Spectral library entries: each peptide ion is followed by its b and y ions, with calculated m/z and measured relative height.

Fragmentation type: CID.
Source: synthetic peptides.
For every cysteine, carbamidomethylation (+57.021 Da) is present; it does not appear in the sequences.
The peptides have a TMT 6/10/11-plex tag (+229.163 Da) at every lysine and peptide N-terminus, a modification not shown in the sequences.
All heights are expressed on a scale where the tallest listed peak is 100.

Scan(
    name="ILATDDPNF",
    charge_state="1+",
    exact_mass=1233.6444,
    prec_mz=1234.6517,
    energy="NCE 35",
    Mz=[456.338,527.375,628.423,743.450,858.477,892.405,1069.573],
    intensity=[6,6,4,24,100,2,6],
    annotation=["b2","b3","b4","b5","b6","y8","b8"]
)

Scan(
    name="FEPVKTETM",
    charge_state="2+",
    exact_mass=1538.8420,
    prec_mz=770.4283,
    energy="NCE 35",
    Mz=[377.239,506.281,517.791,530.334,580.858,603.334,645.379,695.903,702.402,838.454,937.523,1034.575,1059.660,1163.618,1289.751],
    intensity=[21,69,1,25,14,3,99,45,9,12,3,100,2,22,1],
    annotation=["b1","b2","y7^2","b5^2","b6^2","b3","b7^2","b8^2","b4","y5","y6","y7","b5","y8","b7"]
)

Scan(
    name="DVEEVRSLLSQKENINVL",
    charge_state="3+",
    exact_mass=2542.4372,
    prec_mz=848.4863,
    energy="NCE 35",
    Mz=[345.213,444.266,479.264,572.340,573.308,579.322,635.864,679.380,701.383,702.351,743.409,793.969,801.419,872.020,921.554,957.520,986.075,1043.581,1044.552,1050.597,1058.641,1100.123,1157.144,1157.636,1186.699,1270.720,1273.731],
    intensity=[18,8,5,3,21,3,10,3,3,54,5,3,8,5,100,3,21,18,5,10,3,31,8,23,8,3,5],
    annotation=["y3","b2","b6^2","y5","b3","b8^2","b9^2","b10^2","y6","b4","b11^2","y12^2","b5","y13^2","y14^2","b6","y15^2","b14^2","b7","y16^2","y7","b15^2","b16^2","b8","y8","b9","y9"]
)

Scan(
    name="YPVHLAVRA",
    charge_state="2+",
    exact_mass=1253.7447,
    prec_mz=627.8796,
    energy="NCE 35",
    Mz=[333.706,345.224,363.710,393.234,416.262,420.252,431.767,455.771,490.286,505.305,529.346,583.356,589.355,666.405,726.414,765.473,839.498,862.526,910.535,1009.603],
    intensity=[1,1,12,34,2,10,2,18,2,7,4,24,9,5,7,2,6,100,4,2],
    annotation=["y6^2","y3","b4^2","b1","y4","b5^2","y8^2","b6^2","b2","b7^2","y5","b8^2","b3","y6","b4","y7","b5","y8","b6","b7"]
)